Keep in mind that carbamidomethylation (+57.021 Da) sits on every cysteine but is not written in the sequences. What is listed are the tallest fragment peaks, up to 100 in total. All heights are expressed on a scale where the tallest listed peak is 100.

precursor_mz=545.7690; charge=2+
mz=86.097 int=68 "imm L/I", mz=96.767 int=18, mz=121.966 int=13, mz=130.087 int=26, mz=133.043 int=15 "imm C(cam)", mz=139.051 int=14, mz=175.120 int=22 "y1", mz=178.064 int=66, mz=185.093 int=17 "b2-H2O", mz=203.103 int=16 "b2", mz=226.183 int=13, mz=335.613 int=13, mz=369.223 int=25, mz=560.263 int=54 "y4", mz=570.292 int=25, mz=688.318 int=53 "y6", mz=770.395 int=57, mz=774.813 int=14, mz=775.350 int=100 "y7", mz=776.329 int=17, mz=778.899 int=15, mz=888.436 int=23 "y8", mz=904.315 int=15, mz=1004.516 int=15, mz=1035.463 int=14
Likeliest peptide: TTLSGAPCQR
Confidence in the match: confident, 99%
PTMs: only the fixed ones | Chemical formula: C43H75N15O16S | Calculated monoisotopic mass: 1089.5237 Da | Error: -0.2 ppm | Bonds covered: 5 of 9 | Protein: Coagulation factor XII (F12, D3ZTE0) | Position in protein: 230-239 | Protein's organism: Rattus norvegicus | Order not shown by the fragments: G5-A6, P7-Q9

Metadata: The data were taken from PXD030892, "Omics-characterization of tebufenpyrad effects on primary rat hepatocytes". The sample was sourced from Rattus norvegicus. Conditions of this sample: treatment: vehicle (DMSO); dose: 0 µM (1% DMSO); time: 24 h. Peptides were generated by digestion with trypsin. Instrument used: Q Exactive.